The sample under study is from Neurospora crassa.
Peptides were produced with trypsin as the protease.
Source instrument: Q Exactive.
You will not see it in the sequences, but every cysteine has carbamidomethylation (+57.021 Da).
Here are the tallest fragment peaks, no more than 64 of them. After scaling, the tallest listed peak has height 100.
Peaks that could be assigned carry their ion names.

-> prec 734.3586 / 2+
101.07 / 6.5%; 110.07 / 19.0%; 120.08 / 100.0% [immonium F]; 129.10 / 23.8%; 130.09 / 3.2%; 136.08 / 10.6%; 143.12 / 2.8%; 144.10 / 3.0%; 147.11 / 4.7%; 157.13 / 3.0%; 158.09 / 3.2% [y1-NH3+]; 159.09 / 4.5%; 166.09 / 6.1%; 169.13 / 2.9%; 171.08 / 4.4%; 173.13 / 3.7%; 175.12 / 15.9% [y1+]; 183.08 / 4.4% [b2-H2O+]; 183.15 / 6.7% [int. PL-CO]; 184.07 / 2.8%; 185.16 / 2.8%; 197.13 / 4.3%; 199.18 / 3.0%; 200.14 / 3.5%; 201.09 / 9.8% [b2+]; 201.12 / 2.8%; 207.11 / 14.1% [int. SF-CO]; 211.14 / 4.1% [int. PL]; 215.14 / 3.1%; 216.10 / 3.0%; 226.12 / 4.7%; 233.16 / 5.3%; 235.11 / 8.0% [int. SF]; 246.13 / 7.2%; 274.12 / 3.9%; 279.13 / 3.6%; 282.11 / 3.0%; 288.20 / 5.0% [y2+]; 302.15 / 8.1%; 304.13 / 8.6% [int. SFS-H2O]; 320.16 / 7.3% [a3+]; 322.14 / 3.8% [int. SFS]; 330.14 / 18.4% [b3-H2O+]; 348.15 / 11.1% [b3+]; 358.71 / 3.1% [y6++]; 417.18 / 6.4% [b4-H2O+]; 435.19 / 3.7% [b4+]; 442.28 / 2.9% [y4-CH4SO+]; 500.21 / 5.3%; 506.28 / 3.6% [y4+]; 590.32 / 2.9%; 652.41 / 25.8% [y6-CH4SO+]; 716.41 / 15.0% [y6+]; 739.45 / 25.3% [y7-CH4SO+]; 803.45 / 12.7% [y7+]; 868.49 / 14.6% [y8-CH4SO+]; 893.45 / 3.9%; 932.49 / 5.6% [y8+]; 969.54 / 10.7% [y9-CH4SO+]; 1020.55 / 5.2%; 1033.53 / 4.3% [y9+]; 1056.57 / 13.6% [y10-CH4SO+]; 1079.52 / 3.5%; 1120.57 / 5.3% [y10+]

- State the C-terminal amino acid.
  Arginine (R)

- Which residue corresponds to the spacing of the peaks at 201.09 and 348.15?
  Gap 147.06: phenylalanine (F), residue mass 147.07.

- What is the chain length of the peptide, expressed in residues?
  13 residues.

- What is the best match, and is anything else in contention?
  [Acetyl]-ASFSTESPLAM[Oxidation]LR
Confidence: very high

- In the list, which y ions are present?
  y1, y2, y4, y6, y7, y8, y9 and y10.

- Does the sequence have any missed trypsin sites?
  None.